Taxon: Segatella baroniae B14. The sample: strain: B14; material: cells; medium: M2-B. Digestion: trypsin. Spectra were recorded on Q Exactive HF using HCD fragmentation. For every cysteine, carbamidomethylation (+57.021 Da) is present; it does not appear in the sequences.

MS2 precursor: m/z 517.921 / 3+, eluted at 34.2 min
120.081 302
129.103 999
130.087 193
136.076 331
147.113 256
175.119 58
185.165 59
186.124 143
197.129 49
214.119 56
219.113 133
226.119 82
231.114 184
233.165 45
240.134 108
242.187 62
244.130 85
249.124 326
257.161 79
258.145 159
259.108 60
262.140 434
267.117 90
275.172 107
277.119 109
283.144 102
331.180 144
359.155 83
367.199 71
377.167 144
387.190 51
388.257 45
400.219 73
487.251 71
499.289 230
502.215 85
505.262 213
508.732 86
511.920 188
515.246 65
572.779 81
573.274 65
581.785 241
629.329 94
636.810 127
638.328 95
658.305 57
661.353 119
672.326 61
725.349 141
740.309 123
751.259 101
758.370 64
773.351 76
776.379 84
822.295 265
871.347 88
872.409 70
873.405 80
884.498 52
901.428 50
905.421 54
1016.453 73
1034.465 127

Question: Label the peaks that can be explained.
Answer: 129.10 y1-H2O, 262.14 y2, 249.12 a2, 120.08 immonium F, 147.11 y1, 581.79 y10(2+), 505.26 y4, 130.09 y1-NH3, 511.92 precursor-H2O(3+), 258.15 int. KE, 331.18 y6(2+), 377.17 y3, 1034.47 y9, 636.81 b11-H2O(2+), 661.35 y6, 277.12 b2, 240.13 int. KE-H2O, 638.33 y11(2+), 629.33 b5-H2O, 508.73 y9-H2O(2+), 244.13 y2-H2O, 502.22 int. KEEN(+0.98), 776.38 b6, 359.16 y3-H2O, 572.78 y10-H2O(2+), 873.41 b7-H2O, 400.22 int. N(+0.98)GVK, 1016.45 y9-H2O, 487.25 y4-H2O, 515.25 b9-H2O(2+), 573.27 y10-NH3(2+), 758.37 b6-H2O, 242.19 int. IK, 259.11 b2-H2O, 905.42 y8, 387.19 int. KEE

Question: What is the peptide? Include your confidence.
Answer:
* EFIKEEN(+0.98)GVKDDK, probability 99%

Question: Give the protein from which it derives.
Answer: Exo-poly-alpha-D-galacturonosidase (PBR_0309, D8E084), residues 117 to 129.

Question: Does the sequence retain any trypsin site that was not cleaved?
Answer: Uncut after K4 and K10; total 2.

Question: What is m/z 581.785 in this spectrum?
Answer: The ion at m/z 581.785 is y10(2+), corresponding to the last 10 residues (KEENGVKDDK), charge 2+.

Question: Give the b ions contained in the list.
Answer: b2 and b6.